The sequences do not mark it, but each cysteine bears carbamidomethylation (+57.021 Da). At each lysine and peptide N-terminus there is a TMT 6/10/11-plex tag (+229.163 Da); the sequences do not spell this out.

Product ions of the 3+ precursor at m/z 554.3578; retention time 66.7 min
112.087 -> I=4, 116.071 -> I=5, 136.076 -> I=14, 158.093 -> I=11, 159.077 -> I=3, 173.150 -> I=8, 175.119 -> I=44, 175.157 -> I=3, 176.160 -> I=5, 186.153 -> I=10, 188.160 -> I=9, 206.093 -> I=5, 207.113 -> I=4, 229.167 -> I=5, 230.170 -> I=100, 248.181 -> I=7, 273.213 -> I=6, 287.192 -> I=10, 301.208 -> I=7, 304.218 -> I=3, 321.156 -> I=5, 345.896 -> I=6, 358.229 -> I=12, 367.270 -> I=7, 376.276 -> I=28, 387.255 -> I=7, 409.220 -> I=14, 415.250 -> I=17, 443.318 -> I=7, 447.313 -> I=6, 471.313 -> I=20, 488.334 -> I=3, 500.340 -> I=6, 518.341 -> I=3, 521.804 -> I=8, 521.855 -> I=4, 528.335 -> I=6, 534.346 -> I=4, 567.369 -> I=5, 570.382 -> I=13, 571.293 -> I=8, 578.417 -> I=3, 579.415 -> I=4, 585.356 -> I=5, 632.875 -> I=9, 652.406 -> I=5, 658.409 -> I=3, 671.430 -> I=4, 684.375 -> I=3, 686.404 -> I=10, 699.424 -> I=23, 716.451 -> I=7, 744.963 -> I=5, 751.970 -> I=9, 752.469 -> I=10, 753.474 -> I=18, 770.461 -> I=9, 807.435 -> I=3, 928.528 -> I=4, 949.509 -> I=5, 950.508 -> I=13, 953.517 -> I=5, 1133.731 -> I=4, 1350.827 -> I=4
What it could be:
* GQIGTIEKK: 0.99
Elemental formula: C66[13C]12H136N15[15N]3O20 | Mass error: +1.4 ppm | Share of listed intensity explained: 35% | Bonds covered: 7 of 8 | Species: Emiliania huxleyi | Residues the ladder does not order: I6-E7
Identified fragments: y1 376.276 | y2 2+ 367.270 | y4 2+ 488.334 | y6 1133.731 | y6 2+ 567.369 | b1 287.192 | b2 415.250 | b3 528.335 | b4 585.356 | b5 686.404 | b7 928.528 | a2 387.255 | a3 500.340 | a5 658.409 | whole tag 230.170

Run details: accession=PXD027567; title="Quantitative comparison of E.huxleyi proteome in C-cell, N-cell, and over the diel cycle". Sampled organism(s): Emiliania huxleyi. Digest: trypsin. The measurements used Q Exactive HF as the mass spectrometer and HCD for fragmentation.